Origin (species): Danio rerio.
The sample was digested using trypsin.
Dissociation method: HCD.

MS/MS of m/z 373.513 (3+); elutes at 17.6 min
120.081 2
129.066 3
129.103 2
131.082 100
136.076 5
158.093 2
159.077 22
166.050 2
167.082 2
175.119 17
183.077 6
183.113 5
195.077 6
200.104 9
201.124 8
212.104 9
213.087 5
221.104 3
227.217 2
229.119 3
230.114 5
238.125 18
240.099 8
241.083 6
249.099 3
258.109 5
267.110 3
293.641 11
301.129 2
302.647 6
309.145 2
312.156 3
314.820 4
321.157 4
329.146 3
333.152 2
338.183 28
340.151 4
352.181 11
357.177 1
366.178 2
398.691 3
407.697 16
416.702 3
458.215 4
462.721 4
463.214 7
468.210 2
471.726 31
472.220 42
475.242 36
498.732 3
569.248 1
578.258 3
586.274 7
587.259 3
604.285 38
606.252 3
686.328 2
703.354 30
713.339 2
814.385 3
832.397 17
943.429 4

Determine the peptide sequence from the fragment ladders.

The precursor is at m/z 373.513, its charge is 3+, and its neutral mass is 1117.517 Da.

From a start of water plus a proton (19.018), the y ions read from the C-terminal end:
y1 175.119: +156.101 = R
y2 338.183: +163.064 = Y
y3 475.242: +137.059 = H
y4 604.285: +129.043 = E
y5 703.354: +99.069 = V
y6 832.397: +129.043 = E
From the final y ion to the whole peptide (MH+): 286.13 = a gap, left open

Putting the steps together: [286.13]EVEHYR. This is not a full sequence.

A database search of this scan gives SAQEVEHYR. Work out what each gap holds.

The gap of 286.13 is SAQ, calculated 286.128.
Its calculated mass is 1117.515 Da, and the precursor gives 1117.517.

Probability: 0.99
Ions assigned:
175.119  y1
338.183  y2
475.242  y3
238.125  y3++
604.285  y4
302.647  y4++
703.354  y5
352.181  y5++
832.397  y6
416.702  y6++
159.077  b2
158.093  y1-NH3
321.157  y2-NH3
458.215  y3-NH3
586.274  y4-H2O
587.259  y4-NH3
293.641  y4-H2O++
686.328  y5-NH3
814.385  y6-H2O
407.697  y6-H2O++
943.429  y7-NH3
471.726  y7-H2O++
472.220  y7-NH3++
131.082  a2
200.104  int. AQ
201.124  int. EV-CO
229.119  int. EV
230.114  int. QE-CO
240.099  int. QE-H2O
249.099  int. EH-H2O
258.109  int. QE
267.110  int. EH
301.129  int. HY
329.146  int. AQE
357.177  int. QEV
366.178  int. VEH
136.076  imm. Y